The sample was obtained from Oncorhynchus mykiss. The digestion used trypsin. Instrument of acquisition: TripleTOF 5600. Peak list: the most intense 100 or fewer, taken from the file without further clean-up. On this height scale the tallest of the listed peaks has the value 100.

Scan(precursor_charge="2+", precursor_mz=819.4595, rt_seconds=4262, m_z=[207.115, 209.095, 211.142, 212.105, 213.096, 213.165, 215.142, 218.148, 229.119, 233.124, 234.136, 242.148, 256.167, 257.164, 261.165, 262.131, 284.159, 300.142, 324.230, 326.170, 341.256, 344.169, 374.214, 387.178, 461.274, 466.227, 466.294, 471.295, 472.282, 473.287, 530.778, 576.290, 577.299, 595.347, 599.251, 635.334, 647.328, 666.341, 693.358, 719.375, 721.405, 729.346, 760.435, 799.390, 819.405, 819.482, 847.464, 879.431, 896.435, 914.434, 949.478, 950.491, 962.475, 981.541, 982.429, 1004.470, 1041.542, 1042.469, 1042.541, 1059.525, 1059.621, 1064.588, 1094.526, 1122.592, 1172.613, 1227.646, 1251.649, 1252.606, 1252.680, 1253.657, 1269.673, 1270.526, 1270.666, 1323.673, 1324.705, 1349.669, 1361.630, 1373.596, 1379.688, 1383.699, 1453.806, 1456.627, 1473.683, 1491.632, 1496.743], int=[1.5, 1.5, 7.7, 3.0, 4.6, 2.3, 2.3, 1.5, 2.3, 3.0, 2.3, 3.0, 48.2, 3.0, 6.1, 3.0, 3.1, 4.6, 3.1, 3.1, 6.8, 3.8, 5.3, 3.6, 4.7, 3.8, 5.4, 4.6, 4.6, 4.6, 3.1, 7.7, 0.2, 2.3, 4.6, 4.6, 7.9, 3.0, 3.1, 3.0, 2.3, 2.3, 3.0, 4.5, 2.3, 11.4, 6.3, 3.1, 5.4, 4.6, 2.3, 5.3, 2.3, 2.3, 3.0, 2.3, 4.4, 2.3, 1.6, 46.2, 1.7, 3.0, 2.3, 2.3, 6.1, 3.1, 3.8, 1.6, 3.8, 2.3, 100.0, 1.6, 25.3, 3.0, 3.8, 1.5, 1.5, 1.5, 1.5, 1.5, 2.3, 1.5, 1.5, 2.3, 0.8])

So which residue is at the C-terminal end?
K, that is, lysine.

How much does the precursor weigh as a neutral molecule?
1636.904 Da [(m/z − 1.00728) × 2].

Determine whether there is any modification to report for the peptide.
No, there is none to report.

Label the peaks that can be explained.
461.27 -> y4+, 576.29 -> y5+, 647.33 -> y6+, 760.44 -> y7+, 847.46 -> y8+, 962.48 -> y9+, 1059.53 -> y10+, 1172.61 -> y11+, 1269.67 -> y12+, 635.33 -> y12++, 1453.81 -> y14+, 256.17 -> b3+, 466.29 -> b5+, 1251.65 -> y12-H2O+, 211.14 -> int. LP, 324.23 -> int. LPL, 326.17 -> int. LPD, 577.30 -> y5+ 13C, 1270.67 -> y12+ 13C

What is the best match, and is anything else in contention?
IAALPLPDSLADSLNK 99%

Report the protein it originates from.
UTP--glucose-1-phosphate uridylyltransferase (UGP2, A0A8K9Y5P4), residues 112 to 127 (not unique: other genes encoding it, 1).

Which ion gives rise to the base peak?
The signal at m/z 1269.673 corresponds to y12+, namely the last 12 residues (PLPDSLADSLNK), charge 1+.

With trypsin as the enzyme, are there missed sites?
No site was missed.

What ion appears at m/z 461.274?
The identity of the m/z 461.274 peak is y4+: the last 4 residues (SLNK), charge 1+.